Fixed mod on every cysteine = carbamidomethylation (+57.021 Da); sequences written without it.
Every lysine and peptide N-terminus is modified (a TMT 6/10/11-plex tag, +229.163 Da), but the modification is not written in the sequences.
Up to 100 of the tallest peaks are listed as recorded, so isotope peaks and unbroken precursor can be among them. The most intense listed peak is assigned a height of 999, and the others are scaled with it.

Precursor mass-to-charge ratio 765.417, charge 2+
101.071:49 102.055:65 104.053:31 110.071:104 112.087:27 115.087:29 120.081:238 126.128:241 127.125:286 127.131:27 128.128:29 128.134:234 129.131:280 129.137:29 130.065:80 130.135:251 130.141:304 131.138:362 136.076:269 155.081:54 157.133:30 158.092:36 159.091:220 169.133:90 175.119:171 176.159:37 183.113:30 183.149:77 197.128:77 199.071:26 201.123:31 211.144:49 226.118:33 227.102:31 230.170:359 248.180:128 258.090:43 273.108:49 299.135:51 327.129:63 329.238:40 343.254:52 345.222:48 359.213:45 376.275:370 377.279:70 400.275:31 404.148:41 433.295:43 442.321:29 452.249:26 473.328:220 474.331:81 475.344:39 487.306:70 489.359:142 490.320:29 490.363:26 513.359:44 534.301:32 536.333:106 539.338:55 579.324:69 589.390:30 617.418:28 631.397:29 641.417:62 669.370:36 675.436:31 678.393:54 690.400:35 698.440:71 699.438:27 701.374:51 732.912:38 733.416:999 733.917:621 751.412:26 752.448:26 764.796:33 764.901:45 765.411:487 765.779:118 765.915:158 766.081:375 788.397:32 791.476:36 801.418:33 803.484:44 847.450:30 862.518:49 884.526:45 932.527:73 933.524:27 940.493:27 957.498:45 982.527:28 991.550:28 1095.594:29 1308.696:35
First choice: EFALLEYLM(+15.99)R (confidence 99%)
Taxon: Oceanidesulfovibrio marinus
Order not shown by the fragments: F2-L4, L8-M9
Assigned peaks:
175.119: y1 +R
359.213: b1 +E
690.400: b4 +FAL
803.484: b5 +L
932.527: b6 +E
1095.594: b7 +Y
158.092: y1-NH3
534.301: y4-CH4SO
733.416: parent-CH4SO^2+
765.411: parent^2+
102.055: imm(E)
104.053: imm(M)
112.087: imm(R-NH3)
120.081: imm(F)
136.076: imm(Y)
230.170: cleaved tag
126.128: reporter
127.125: reporter
127.131: reporter
128.128: reporter
128.134: reporter
129.131: reporter
129.137: reporter
130.135: reporter
130.141: reporter
131.138: reporter
733.917: parent-CH4SO^2+ isotope
765.915: parent^2+ isotope
933.524: b6 isotope

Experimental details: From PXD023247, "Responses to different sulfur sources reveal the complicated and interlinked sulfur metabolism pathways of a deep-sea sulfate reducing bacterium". Species sampled: Oceanidesulfovibrio marinus. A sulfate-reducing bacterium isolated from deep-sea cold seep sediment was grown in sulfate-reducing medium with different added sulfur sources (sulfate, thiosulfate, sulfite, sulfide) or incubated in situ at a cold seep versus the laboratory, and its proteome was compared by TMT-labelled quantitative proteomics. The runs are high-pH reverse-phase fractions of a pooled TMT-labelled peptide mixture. Recorded for this sample: run type: fraction series; strain: CS1; material: cells. Proteins were proteolysed with trypsin. The peptide ions were fragmented by HCD; the mass spectrometer was Q Exactive Plus.